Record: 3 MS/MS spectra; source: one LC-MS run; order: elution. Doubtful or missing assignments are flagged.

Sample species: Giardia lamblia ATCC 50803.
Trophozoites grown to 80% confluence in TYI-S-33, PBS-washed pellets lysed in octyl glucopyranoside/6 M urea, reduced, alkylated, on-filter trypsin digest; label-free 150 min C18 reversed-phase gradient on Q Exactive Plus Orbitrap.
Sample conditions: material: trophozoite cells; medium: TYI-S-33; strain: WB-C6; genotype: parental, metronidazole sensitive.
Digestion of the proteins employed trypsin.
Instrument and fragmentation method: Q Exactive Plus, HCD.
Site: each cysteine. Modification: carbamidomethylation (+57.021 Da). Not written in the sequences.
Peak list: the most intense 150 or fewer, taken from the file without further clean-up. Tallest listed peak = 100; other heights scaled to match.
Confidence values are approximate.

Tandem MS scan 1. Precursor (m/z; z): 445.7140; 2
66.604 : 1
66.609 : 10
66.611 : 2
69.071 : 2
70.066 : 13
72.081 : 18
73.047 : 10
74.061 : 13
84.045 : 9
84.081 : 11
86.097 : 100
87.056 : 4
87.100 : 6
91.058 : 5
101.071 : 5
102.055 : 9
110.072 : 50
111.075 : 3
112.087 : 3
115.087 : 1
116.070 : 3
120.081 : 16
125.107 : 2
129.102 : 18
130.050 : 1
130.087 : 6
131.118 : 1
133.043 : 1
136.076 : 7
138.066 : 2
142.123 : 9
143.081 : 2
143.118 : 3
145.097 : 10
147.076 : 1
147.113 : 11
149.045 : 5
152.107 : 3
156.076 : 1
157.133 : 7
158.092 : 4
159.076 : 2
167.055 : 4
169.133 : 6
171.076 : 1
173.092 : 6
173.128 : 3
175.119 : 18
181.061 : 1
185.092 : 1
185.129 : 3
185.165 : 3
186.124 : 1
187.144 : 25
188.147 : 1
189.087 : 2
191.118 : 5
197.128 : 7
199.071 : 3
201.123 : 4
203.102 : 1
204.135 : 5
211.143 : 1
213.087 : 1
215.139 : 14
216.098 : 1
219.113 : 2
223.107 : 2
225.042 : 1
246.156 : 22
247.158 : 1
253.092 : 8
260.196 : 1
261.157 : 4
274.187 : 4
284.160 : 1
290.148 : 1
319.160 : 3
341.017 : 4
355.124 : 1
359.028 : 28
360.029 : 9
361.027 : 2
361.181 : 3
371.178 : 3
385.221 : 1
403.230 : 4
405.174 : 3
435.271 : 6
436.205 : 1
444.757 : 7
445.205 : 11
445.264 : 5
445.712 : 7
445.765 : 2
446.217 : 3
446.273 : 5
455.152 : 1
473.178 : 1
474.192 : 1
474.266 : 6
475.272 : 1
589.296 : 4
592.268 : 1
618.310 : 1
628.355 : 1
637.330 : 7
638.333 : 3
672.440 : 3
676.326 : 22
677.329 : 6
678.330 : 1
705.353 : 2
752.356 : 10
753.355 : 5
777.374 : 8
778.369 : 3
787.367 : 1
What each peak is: 72.081 (immonium V), 74.061 (a1+), 84.045 (immonium E-H2O), 102.055 (immonium E), 112.087 (immonium R-NH3), 145.097 (a2+), 158.092 (y1-NH3+), 173.092 (b2+), 175.119 (y1+), 274.187 (y2+), 445.712 (parent++), 446.217 (parent++ isotope), 589.296 (y5+)
Plausible peptides:
1. TAEEDAVR: 40%

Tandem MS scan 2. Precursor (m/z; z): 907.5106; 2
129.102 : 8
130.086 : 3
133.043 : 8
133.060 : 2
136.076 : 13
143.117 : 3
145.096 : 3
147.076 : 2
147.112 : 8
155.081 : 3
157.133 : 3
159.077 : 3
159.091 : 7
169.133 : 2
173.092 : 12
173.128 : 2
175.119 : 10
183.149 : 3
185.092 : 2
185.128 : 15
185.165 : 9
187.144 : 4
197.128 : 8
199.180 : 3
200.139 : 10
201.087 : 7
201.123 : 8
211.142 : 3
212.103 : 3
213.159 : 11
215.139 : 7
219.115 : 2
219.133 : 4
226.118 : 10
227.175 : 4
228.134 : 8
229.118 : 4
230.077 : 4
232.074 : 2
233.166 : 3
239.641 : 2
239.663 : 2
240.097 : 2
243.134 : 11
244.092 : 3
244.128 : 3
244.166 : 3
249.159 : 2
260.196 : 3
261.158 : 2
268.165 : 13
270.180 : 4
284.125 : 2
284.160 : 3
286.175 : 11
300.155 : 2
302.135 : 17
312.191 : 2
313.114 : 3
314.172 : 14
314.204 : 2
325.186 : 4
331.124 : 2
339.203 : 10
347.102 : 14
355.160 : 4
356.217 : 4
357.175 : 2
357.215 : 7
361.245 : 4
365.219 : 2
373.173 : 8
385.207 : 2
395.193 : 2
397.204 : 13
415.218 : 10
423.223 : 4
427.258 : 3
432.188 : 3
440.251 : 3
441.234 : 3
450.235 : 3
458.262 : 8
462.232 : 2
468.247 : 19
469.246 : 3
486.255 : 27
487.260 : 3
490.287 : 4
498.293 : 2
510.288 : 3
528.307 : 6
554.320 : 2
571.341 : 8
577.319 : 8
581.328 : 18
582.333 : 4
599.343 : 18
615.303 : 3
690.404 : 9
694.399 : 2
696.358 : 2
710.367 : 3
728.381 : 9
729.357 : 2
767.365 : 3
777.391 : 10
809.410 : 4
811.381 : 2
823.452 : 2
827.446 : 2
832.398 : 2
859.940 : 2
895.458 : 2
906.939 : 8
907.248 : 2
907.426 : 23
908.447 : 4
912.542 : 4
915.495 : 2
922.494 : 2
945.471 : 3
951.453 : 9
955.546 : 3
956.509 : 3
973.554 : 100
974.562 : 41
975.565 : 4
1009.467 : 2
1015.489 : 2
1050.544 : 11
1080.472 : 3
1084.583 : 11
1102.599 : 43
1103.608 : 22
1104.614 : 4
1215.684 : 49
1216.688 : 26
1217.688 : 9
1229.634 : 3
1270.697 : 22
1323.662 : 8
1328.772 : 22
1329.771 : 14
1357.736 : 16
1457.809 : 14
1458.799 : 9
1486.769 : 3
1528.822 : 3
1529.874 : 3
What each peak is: 175.119 (y1+), 187.144 (a2+), 197.128 (b2-H2O+), 215.139 (b2+), 226.118 (internal TAA-H2O), 244.128 (internal TAA), 268.165 (b3-H2O+), 286.175 (b3+), 312.191 (internal LPT), 314.172 (internal AEI), 339.203 (b4-H2O+), 357.215 (b4+), 373.173 (internal TAAE), 385.207 (internal AAEI), 440.251 (internal LPTQ), 458.262 (a5+), 468.247 (b5-H2O+), 469.246 (b5-H2O+ isotope), 486.255 (b5+), 487.260 (b5+ isotope), 490.287 (y9-H2O++), 571.341 (a6+), 581.328 (b6-H2O+), 582.333 (b6-H2O+ isotope), 599.343 (b6+), 1215.684 (y11+), 1216.688 (y11+ isotope), 1217.688 (y11+ 2nd isotope), 1328.772 (y12+), 1329.771 (y12+ isotope), 1457.809 (y13+)
Plausible peptides:
1. ITAAEIFALLPTQQAAR: 40%
2. ITAAEIFALIPTQQAAR: 40%
The I/L forms fit the peaks equally well.

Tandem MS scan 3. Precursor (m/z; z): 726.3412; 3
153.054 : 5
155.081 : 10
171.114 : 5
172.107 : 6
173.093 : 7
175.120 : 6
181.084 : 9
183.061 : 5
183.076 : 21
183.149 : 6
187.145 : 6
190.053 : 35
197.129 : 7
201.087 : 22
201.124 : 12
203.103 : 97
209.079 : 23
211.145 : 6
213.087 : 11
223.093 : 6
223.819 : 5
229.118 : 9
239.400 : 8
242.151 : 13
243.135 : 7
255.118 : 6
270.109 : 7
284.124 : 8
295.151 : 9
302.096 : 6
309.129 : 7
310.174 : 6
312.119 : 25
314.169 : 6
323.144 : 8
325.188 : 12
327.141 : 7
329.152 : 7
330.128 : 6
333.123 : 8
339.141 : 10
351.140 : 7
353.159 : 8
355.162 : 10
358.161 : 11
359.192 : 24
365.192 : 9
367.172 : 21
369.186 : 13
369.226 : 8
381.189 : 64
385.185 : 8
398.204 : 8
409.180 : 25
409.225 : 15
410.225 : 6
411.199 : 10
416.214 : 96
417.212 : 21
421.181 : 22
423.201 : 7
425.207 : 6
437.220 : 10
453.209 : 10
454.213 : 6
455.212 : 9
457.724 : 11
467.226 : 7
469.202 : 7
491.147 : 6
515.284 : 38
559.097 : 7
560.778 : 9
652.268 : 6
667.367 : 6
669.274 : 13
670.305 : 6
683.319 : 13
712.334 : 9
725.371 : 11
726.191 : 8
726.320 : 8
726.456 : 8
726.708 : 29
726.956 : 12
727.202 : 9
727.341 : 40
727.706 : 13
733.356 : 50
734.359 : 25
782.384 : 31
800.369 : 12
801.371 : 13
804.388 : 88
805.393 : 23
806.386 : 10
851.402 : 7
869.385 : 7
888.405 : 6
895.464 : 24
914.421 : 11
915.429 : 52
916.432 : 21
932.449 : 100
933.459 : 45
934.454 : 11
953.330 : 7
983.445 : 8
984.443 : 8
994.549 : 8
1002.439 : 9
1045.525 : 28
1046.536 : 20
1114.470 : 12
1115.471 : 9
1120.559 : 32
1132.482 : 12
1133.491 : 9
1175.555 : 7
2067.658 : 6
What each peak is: 155.081 (internal GP), 173.093 (a2+), 183.076 (b2-H2O+), 201.087 (b2+), 201.124 (internal LS), 213.087 (internal PD), 229.118 (internal LD), 242.151 (internal IQ), 243.135 (internal EL), 270.109 (internal GPD), 312.119 (b3-H2O+), 314.169 (internal AEL), 330.128 (b3+), 333.123 (internal SNM), 358.161 (internal ELD), 359.192 (y3+), 398.204 (y4-H2O+), 416.214 (y4+), 425.207 (b4-H2O+), 457.724 (y9-H2O++), 515.284 (y5+), 669.274 (b6-H2O+), 733.356 (y7+), 734.359 (y7+ isotope), 800.369 (b7+), 804.388 (y8+), 805.393 (y8+ isotope), 869.385 (b8-H2O+), 915.429 (y9-NH3+), 916.432 (y9-NH3+ isotope), 932.449 (y9+), 933.459 (y9+ isotope), 934.454 (y9+ 2nd isotope), 983.445 (b9-H2O+), 984.443 (b9-H2O+ isotope), 1045.525 (y10+), 1046.536 (y10+ isotope), 1114.470 (b10-H2O+), 1115.471 (b10-H2O+ isotope), 1132.482 (b10+), 1133.491 (b10+ isotope)
Plausible peptides:
1. EAELDELSNMIQASMVGPDK: 99%